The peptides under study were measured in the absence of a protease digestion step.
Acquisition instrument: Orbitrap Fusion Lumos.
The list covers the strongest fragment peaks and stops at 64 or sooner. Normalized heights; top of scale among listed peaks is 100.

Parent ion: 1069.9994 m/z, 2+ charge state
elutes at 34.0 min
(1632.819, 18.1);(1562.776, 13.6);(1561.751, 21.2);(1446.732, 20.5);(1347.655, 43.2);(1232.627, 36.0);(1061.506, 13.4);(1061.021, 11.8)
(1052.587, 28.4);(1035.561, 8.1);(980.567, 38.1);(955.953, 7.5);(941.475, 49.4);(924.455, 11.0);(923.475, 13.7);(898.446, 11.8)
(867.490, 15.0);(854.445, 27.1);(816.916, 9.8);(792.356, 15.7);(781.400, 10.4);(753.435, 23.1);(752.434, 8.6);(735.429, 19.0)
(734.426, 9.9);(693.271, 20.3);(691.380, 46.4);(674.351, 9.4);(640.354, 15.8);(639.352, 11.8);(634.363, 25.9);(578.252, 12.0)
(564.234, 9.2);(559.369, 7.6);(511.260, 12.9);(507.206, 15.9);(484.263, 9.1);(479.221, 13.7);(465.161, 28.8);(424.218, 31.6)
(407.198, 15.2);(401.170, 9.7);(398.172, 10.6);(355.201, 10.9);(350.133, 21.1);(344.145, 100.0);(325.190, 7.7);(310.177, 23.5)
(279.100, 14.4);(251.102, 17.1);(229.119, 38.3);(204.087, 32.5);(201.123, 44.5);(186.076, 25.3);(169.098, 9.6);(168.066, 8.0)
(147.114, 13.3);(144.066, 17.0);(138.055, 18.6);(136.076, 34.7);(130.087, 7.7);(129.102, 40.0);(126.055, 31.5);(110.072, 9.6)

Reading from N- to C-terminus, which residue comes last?
Lysine, symbol K.

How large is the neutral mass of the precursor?
Mass (neutral) 2137.984 Da, computed as (m/z − 1.00728) × 2.

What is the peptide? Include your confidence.
* DLDYADVDYKSYGPINYK	0.99

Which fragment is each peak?
129.102	y1-H2O
130.087	y1-NH3
136.076	Imm-Y
147.114	y1
201.123	a2
229.119	b2
251.102	int. SY
279.100	int. DY
310.177	y2
325.190	int. PIN
344.145	b3
350.133	int. DYA
401.170	int. ADVD
407.198	y3-NH3
424.218	y3
465.161	int. DYAD
507.206	b4
578.252	b5
634.363	y5
674.351	y6-NH3
691.380	y6
693.271	b6
792.356	b7
854.445	y7
898.446	y15²⁺
923.475	y8-H2O
924.455	y8-NH3
941.475	y8
955.953	y16²⁺
1061.506	precursor-NH3²⁺
1232.627	y10
1347.655	y11
1446.732	y12
1561.751	y13
1632.819	y14

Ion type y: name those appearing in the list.
y1, y2, y3, y5, y6, y7, y8, y10, y11, y12, y13, y14, y15 and y16.

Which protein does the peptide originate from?
Uncharacterized protein LOC103513120 (LOC103513120, A0A1S4EGJ0), residues 1622 to 1639.

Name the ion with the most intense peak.
Peak m/z 344.145 -> b3: the first 3 residues (DLD), charge 1+.